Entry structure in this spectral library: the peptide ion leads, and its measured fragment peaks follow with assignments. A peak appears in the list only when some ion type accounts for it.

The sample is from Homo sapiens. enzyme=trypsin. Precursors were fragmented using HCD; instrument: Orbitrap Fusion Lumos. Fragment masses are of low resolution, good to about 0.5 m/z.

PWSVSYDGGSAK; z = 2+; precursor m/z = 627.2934
129.12 9 y(1)-H2O+
130.13 10 y(1)-NH3+
136.13 5 imm Y
147.12 5 y(1)+
159.15 16 imm W
201.16 5 y(2)-NH3+
218.21 4 y(2)+
256.21 58 a(2)+
284.16 49 b(2)+
305.19 5 y(3)+
353.19 10 b(3)-H2O+
354.24 2 b(3)-H2O+ iso1
362.29 3 y(4)+
371.19 19 b(3)+
372.22 4 b(3)+ iso1
419.23 27 y(5)+
420.20 5 y(5)+ iso1
452.28 10 b(4)-H2O+
470.28 5 b(4)+
516.34 3 y(6)-H2O+
534.26 12 y(6)+
535.31 3 y(6)+ iso1
557.26 2 b(5)+
618.48 10 prec-H2O++
697.35 13 y(7)+
698.31 4 y(7)+ iso1
766.31 4 y(8)-H2O+
784.34 40 y(8)+
785.34 16 y(8)+ iso1
883.42 21 y(9)+
884.40 10 y(9)+ iso1
952.41 8 y(10)-H2O+
970.46 100 y(10)+
971.43 52 y(10)+ iso1
1138.53 3 y(11)-H2O+
1156.51 31 y(11)+
1157.49 21 y(11)+ iso1
Assignment confidence: 0.99